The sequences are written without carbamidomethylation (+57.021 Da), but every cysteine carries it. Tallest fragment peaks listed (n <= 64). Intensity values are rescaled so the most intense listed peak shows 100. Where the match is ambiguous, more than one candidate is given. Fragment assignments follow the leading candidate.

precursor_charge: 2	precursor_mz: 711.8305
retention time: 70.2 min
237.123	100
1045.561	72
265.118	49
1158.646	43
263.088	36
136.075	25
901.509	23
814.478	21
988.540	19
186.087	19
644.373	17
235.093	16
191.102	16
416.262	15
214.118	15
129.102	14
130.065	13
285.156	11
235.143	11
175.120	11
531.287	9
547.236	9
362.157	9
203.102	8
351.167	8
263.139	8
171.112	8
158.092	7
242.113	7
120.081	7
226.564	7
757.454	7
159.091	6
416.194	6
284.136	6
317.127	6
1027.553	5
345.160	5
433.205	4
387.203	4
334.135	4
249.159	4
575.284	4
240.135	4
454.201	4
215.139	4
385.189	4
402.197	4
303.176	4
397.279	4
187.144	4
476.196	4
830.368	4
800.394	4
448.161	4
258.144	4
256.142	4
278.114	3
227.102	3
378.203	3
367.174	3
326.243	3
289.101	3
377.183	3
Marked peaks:
191.102  y2+ +TA
575.284  y5+ +PWT
263.139  b2+ +VY
377.183  b3+ +N
830.368  b8-H2O+
235.143  a2+
136.075  immonium Y
159.091  immonium W
Match: VYNPDGTTPWTTA
Certainty: 60%
Measured neutral mass: 1421.646 Da

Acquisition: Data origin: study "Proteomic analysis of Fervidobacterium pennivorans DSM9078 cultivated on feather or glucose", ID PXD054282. Origin (species): Fervidobacterium pennivorans DSM 9078. The sample: strain: DSM 9078; genome: CP003260. enzyme=trypsin. Analysis was carried out on Orbitrap Exploris 480.